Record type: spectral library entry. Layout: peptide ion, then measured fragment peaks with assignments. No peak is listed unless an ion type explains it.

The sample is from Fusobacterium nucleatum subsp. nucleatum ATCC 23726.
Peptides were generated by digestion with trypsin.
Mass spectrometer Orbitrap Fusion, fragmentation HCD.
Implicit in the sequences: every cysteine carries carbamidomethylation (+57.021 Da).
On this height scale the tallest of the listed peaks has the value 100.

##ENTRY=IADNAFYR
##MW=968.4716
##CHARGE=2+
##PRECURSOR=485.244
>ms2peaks
112.087; 5.6% = imm(R-NH3)
120.081; 21.3% = imm(F)
136.076; 26.4% = imm(Y)
157.134; 67.3% = a2
158.093; 15.7% = y1-NH3
175.119; 78.4% = y1
185.129; 27.3% = b2
186.088; 6.8% = NA internal
230.078; 21.0% = DN internal
283.145; 12.2% = FY-CO internal
300.157; 5.1% = b3
301.115; 42.3% = ADN internal
311.140; 5.5% = FY internal
321.157; 28.6% = y2-NH3
333.157; 8.4% = NAF internal
338.183; 23.7% = y2
372.152; 13.1% = ADNA internal
448.184; 5.5% = DNAF internal
468.225; 16.2% = y3-NH3
556.289; 29.3% = y4
653.306; 13.0% = y5-NH3
670.332; 96.0% = y5
768.333; 12.9% = y6-NH3
785.359; 90.2% = y6
838.387; 4.9% = y7-H2O
839.372; 9.9% = y7-NH3
856.396; 100.0% = y7
$$$$
Estimated confidence: near certain, 99%

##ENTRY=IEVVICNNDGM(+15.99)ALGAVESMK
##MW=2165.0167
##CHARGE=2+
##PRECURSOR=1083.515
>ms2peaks
215.139; 25.1% = a2
243.134; 100.0% = b2
278.154; 7.3% = y2
328.188; 11.2% = EVV internal
342.203; 73.0% = b3
365.186; 18.0% = y3
413.277; 8.6% = a4
441.272; 21.8% = b4
476.219; 8.0% = y4-H2O
494.229; 21.5% = y4
593.298; 14.9% = y5
664.336; 5.8% = y6
721.357; 36.0% = y7
834.441; 13.5% = y8
905.476; 10.7% = y9
1045.537; 12.4% = y11-CH4SO
1109.536; 9.7% = y11
1160.563; 5.8% = y12-CH4SO
1388.656; 5.9% = y14-CH4SO
1548.682; 7.2% = y15-CH4SO
1549.683; 8.5% = y15-CH4SO+i
1661.772; 6.0% = y16-CH4SO
$$$$
Estimated confidence: near certain, 99%